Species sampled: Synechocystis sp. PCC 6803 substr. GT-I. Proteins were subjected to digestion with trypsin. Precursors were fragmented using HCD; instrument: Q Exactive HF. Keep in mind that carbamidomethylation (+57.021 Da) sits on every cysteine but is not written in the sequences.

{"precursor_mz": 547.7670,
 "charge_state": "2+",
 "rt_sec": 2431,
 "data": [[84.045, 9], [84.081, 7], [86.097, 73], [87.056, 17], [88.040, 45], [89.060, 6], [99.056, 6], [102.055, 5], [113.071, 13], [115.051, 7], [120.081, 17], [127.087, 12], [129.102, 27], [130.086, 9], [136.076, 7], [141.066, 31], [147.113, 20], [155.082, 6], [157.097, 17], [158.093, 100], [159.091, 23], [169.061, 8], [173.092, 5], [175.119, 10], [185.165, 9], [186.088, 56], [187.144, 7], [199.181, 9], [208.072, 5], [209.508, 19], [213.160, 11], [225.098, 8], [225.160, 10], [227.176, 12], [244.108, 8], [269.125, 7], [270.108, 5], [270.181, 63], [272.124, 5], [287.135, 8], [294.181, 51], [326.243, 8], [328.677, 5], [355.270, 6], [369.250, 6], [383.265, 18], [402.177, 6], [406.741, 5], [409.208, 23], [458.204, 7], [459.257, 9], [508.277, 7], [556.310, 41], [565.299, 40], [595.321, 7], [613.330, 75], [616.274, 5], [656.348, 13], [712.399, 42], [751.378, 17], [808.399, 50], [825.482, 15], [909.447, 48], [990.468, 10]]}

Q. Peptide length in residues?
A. It contains 10 residues.

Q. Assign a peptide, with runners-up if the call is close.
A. {"NATGWGVDFK": "99%"}

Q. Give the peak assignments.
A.
imm. K-NH3 84.081
a1 87.056
imm. D 88.040
imm. F 120.081
y1-H2O 129.102
y1-NH3 130.086
y1 147.113
internal AT-H2O 155.082
a2 158.093
imm. W 159.091
b2-NH3 169.061
internal AT 173.092
b2 186.088
internal GW 244.108
b3-H2O 269.125
b3-NH3 270.108
internal GVD 272.124
b3 287.135
y2 294.181
internal TGWG 402.177
y3 409.208
internal WGVD 458.204
y4 508.277
y5 565.299
y6 751.378
y7 808.399
y8 909.447
Probably co-isolated: GVLLVGPPGTGK [z=2] - b2 157.097, b3 270.181, b4 383.265, y5 459.257, y6 556.310, y7 613.330, y8 712.399, y9 825.482